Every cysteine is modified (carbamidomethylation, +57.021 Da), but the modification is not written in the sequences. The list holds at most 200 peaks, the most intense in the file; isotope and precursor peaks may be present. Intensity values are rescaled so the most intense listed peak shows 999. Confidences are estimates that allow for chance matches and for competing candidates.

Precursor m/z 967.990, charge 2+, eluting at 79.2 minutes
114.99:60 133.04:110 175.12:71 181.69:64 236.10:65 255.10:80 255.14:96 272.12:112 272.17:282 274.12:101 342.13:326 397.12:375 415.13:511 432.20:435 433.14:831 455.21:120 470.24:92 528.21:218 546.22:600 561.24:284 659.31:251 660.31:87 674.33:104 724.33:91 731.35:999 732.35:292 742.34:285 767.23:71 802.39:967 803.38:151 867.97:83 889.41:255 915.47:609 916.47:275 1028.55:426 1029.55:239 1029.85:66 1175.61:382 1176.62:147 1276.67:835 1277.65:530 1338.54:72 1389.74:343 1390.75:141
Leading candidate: [Acetyl]-ETCLITFLLAGIECPR - probable, 90%
Elemental formula: C85H139N21O26S2 | Matched intensity: 83% | Cleavages seen: 13 of 15 | Organism: Homo sapiens | Residues the ladder does not order: E1-C3
Matched peaks: 731.35 -> y6, 802.39 -> y7, 1276.67 -> y11, 433.14 -> b3, 915.47 -> y8, 546.22 -> b4, 415.13 -> b3-H2O, 432.20 -> y3, 1028.55 -> y9, 1175.61 -> y10, 1389.74 -> y12, 732.35 -> y6 iso1, 742.34 -> b6-H2O, 561.24 -> y4, 272.17 -> y2, 916.47 -> y8 iso1, 889.41 -> b7-H2O, 659.31 -> b5, 1029.55 -> y9 iso1, 528.21 -> b4-H2O, 803.38 -> y7 iso1, 1176.62 -> y10 iso1, 1390.75 -> y12 iso1, 133.04 -> imm. C(cam), 674.33 -> y5, 274.12 -> int CL, 255.14 -> y2-NH3, 660.31 -> b5 iso1, 255.10 -> b2-H2O, 175.12 -> y1

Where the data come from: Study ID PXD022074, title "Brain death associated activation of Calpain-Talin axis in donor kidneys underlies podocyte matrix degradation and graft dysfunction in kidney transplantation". This sample is of Homo sapiens origin. Sample details: run type: fraction series; material: kidney cortex biopsy, pooled; fraction: gel slice 07. Protease for the digest: trypsin. The instrument was Q Exactive HF.